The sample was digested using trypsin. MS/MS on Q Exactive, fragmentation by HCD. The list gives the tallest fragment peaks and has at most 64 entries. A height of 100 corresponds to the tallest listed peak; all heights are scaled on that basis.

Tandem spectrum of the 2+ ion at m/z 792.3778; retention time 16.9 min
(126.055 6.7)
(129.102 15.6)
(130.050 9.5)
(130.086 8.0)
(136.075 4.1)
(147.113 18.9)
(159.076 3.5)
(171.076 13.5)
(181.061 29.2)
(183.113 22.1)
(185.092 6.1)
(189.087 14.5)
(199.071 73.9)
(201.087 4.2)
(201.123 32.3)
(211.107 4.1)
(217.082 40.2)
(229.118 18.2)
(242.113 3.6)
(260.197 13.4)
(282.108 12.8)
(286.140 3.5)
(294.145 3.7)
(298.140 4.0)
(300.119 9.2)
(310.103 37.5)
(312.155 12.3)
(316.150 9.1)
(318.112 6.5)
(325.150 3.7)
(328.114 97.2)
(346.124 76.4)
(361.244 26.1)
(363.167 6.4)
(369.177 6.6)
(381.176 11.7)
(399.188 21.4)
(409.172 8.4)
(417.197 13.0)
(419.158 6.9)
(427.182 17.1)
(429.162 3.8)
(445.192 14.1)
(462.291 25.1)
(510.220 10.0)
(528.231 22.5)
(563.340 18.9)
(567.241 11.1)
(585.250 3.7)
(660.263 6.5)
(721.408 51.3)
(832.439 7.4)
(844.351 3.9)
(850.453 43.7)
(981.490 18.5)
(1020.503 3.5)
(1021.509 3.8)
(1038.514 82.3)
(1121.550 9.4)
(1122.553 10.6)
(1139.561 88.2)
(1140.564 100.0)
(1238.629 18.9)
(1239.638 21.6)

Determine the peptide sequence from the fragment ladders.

In neutral form, the 2+ precursor at m/z 792.3778 has a mass of 1582.741 Da.

Reading from the C-terminal end, the y series starts at water plus a proton (19.018):
y1 147.113: +128.095 = K
y2 260.197: +113.084 = L/I
y3 361.244: +101.047 = T
y4 462.291: +101.047 = T
y5 563.340: +101.049 = T
y7 721.408: +158.068 = a gap, perhaps A + S, or G + T
y8 850.453: +129.045 = E
y9 981.490: +131.037 = M
y10 1038.514: +57.024 = G
y11 1139.561: +101.047 = T
y12 1238.629: +99.068 = V
From the final y ion to the full peptide (MH+): 345.12 = a gap, not read here

b ions in order from the N-terminus, measured from a proton (1.007):
b2 217.082: +216.075 = a gap, perhaps D + T, or E + S
b3 346.124: +129.042 = E
b4 445.192: +99.068 = V

Reading, N- to C-terminus: [gap 216.075]EVTGME[gap 158.068]TTTLK (unresolved stretches are given as masses). Each L may be isoleucine.

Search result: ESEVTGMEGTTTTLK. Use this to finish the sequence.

The gap of 216.075 is ES, calculated 216.075.
The gap of 158.068 is GT, calculated 158.069.
Calculated mass 1582.740 Da; observed 1582.741 Da.

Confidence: high, 99%
Peak annotations:
* 129.10 = y1-H2O
* 130.09 = y1-NH3
* 147.11 = y1
* 159.08 = int. TG
* 183.11 = int. VT-H2O
* 189.09 = a2
* 199.07 = b2-H2O
* 201.12 = int. VT
* 211.11 = int. EV-H2O
* 217.08 = b2
* 229.12 = int. EV
* 260.20 = y2
* 298.14 = int. SEV-H2O
* 316.15 = int. SEV
* 318.11 = int. GME
* 328.11 = b3-H2O
* 346.12 = b3
* 361.24 = y3
* 417.20 = a4
* 419.16 = int. TGME
* 427.18 = b4-H2O
* 445.19 = b4
* 462.29 = y4
* 528.23 = b5-H2O
* 563.34 = y5
* 585.25 = b6-H2O
* 721.41 = y7
* 832.44 = y8-H2O
* 850.45 = y8
* 981.49 = y9
* 1020.50 = y10-H2O
* 1021.51 = y10-H2O M+1
* 1038.51 = y10
* 1121.55 = y11-H2O
* 1122.55 = y11-H2O M+1
* 1139.56 = y11
* 1140.56 = y11 M+1
* 1238.63 = y12
* 1239.64 = y12 M+1